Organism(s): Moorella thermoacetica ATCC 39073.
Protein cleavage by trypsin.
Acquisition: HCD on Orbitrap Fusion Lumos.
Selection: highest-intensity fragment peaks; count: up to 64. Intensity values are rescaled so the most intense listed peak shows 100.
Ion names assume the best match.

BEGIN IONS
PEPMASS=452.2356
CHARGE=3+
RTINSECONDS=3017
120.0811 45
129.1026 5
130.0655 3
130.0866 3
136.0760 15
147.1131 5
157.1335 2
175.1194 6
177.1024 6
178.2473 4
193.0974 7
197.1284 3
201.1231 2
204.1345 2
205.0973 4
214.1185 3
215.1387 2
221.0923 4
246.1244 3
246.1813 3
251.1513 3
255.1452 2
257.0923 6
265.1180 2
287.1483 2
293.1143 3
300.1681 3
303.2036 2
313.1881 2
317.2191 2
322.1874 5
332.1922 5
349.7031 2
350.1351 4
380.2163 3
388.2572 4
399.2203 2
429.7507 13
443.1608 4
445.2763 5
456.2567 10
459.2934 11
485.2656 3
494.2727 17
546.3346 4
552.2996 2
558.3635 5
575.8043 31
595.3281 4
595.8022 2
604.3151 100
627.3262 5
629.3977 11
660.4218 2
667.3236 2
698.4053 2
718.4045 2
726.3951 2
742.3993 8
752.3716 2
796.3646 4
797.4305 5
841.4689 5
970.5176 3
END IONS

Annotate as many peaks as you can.
- 175.1194: y(1) +R
- 456.2567: y(4) +PSP
- 380.2163: y(6)++ +FR
- 429.7507: y(7)++ +V
- 494.2727: y(8)++ +E
- 575.8043: y(9)++ +Y
- 604.3151: y(10)++ +G
- 205.0973: b(2) +FG
- 255.1452: y(2)-NH3
- 595.3281: y(5)-NH3
- 742.3993: y(6)-NH3
- 841.4689: y(7)-NH3
- 970.5176: y(8)-NH3
- 485.2656: y(8)-H2O++
- 595.8022: y(10)-NH3++
- 177.1024: a(2)
- 193.0974: internal-GY-CO
- 221.0923: internal-GY
- 265.1180: internal-YE-CO
- 293.1143: internal-YE
- 350.1351: internal-GYE
- 120.0811: imm(F)
- 136.0760: imm(Y)

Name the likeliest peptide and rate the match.
FGYEVFRPSPR [secure]
Likely also present: LHAMVDEVAAAVK, charge 3, m/z 451.91; its peaks: y(1) 147.1131, y(2) 246.1813, b(2) 251.1513, y(3) 317.2191, b(3) 322.1874, y(4) 388.2572, y(5) 459.2934, b(5) 552.2996, y(6) 558.3635, b(6) 667.3236, b(7) 796.3646